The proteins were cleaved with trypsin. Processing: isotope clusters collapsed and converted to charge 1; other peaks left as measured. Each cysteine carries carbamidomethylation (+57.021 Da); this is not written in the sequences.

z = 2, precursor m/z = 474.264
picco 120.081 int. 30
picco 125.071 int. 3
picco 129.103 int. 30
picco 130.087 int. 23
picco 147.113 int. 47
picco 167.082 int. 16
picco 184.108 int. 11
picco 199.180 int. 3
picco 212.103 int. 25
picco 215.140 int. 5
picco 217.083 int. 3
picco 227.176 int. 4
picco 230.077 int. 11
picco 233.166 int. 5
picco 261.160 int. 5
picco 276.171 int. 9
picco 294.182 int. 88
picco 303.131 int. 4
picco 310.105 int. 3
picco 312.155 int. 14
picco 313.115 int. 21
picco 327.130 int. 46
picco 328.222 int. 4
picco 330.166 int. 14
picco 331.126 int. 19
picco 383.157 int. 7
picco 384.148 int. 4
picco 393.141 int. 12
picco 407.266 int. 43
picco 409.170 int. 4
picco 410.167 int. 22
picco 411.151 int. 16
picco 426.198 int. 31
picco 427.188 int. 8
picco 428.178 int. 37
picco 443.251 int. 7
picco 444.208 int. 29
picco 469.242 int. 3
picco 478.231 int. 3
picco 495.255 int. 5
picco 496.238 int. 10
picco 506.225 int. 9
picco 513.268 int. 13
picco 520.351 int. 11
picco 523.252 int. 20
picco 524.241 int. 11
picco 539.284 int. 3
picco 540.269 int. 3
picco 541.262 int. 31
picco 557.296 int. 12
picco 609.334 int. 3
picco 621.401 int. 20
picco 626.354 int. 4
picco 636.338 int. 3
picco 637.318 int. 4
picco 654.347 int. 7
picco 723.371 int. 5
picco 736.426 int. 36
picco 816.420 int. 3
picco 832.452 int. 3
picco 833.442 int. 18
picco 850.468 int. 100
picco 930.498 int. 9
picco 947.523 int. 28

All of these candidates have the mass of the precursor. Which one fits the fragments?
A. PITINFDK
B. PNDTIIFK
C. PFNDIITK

B

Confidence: 99%
Identified fragments:
| m/z | ion |
|---|---|
| 120.081 | immonium F |
| 129.103 | y1-H2O |
| 130.087 | y1-NH3 |
| 147.113 | y1 |
| 184.108 | a2 |
| 199.180 | int. II-CO |
| 212.103 | b2 |
| 215.140 | int. TI |
| 217.083 | int. DT |
| 227.176 | int. II |
| 230.077 | int. ND |
| 233.166 | int. IF-CO |
| 261.160 | int. IF |
| 276.171 | y2-H2O |
| 294.182 | y2 |
| 310.105 | b3-NH3 |
| 312.155 | int. DTI-H2O |
| 313.115 | int. NDT-H2O |
| 327.130 | b3 |
| 328.222 | int. TII |
| 330.166 | int. DTI |
| 331.126 | int. NDT |
| 407.266 | y3 |
| 410.167 | b4-H2O |
| 411.151 | b4-NH3 |
| 428.178 | b4 |
| 443.251 | int. DTII |
| 444.208 | int. NDTI |
| 513.268 | a5 |
| 520.351 | y4 |
| 523.252 | b5-H2O |
| 524.241 | b5-NH3 |
| 541.262 | b5 |
| 621.401 | y5 |
| 626.354 | a6 |
| 636.338 | b6-H2O |
| 637.318 | b6-NH3 |
| 654.347 | b6 |
| 736.426 | y6 |
| 832.452 | y7-H2O |
| 833.442 | y7-NH3 |
| 850.468 | y7 |
| 947.523 | prec |